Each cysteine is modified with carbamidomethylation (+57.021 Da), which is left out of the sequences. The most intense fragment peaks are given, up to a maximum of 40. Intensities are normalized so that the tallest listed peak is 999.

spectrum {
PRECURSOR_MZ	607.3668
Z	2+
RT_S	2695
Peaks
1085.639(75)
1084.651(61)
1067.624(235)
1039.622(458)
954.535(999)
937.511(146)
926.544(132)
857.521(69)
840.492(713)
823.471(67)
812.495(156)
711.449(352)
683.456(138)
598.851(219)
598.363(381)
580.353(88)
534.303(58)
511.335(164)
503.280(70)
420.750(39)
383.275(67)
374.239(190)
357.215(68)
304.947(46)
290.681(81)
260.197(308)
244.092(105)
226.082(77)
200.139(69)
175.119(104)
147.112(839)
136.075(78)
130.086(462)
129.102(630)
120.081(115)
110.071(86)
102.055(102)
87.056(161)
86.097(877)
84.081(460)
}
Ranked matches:
1. RILQSLENLK: almost certain
PTMs: none | Molecular formula: C53H96N16O16 | Calculated mass: 1212.7190 Da | Share of listed intensity explained: 92% | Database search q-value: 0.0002 | Protein match: Small ribosomal subunit protein eS19 (DPMN_076934, A0A9D3YP01) | Residues: 283-292 | Residues the ladder does not order: R1-L3
Ion assignments: 84.081 [imm K-NH3], 86.097 [imm L/I], 87.056 [imm N], 102.055 [imm E], 129.102 [y1-H2O], 130.086 [y1-NH3], 147.112 [y1], 226.082 [int EN-H2O], 244.092 [int EN], 260.197 [y2], 290.681 [b5-H2O++], 357.215 [y3-NH3], 374.239 [y3], 383.275 [b3], 420.750 [b7++], 503.280 [y4], 511.335 [b4], 580.353 [b5-H2O], 598.363 [b5], 598.851 [precursor-NH3++], 683.456 [a6], 711.449 [b6], 812.495 [a7], 823.471 [b7-NH3], 840.492 [b7], 926.544 [a8], 937.511 [b8-NH3], 954.535 [b8], 1039.622 [y9-H2O], 1067.624 [b9]

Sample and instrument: Derived from Dreissena polymorpha. Digestion protease: trypsin. The spectra were recorded on Q Exactive HF.